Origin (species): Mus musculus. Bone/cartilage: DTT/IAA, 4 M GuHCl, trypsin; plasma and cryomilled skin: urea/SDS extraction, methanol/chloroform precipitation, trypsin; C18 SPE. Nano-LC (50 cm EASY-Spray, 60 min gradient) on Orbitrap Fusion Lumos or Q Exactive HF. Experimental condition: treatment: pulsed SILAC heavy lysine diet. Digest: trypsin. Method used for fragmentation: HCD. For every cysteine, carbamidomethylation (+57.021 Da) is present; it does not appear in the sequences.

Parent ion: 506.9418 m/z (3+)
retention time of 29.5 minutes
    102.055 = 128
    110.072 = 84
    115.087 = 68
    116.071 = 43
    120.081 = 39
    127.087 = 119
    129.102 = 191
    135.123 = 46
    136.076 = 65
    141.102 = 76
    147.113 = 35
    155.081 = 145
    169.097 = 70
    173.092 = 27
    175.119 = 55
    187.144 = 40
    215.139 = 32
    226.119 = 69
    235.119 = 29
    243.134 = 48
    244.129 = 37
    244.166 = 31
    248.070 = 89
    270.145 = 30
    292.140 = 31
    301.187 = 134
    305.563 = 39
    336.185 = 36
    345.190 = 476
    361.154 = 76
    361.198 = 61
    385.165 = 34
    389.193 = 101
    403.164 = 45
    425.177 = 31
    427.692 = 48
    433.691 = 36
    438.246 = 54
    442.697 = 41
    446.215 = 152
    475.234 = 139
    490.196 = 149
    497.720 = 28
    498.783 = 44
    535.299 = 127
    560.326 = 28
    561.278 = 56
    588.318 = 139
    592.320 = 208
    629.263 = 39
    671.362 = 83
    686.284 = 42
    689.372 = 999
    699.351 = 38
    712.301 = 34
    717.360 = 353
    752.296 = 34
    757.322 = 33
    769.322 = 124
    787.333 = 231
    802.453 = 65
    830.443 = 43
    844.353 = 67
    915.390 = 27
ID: KVSCLEIPGPHGPK
Estimated confidence: 0.99
Modified residues: only the fixed ones
Formula: C67H111N19O19S
Monoisotopic mass: 1517.8024 Da
Mass error: +0.7 ppm
Share of listed intensity explained: 70%
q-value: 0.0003
Neutral mass: 1517.804 Da
Cleavage: one end was not made by the enzyme
Stretches of unproven order: K1-C4
Fragment matches: immonium E 102.055; immonium H 110.072; int(PG-CO) 127.087; y_1-H2O 129.102; y_1 147.113; int(PG) 155.081; int(LE-CO) 215.139; int(PH) 235.119; int(LE) 243.134; y_2 244.166; int(SC) 248.070; int(GPH) 292.140; y_3 301.187; y_7 2+ 345.190; int(SCL) 361.154; int(PGPH) 389.193; int(CLE) 403.164; y_4 438.246; int(PGPHG) 446.215; b_4 475.234; int(SCLE) 490.196; y_5 535.299; a_5 560.326; b_5 588.318; y_6 592.320; y_7 689.372; b_6-H2O 699.351; b_6 717.360; y_8 802.453; b_7 830.443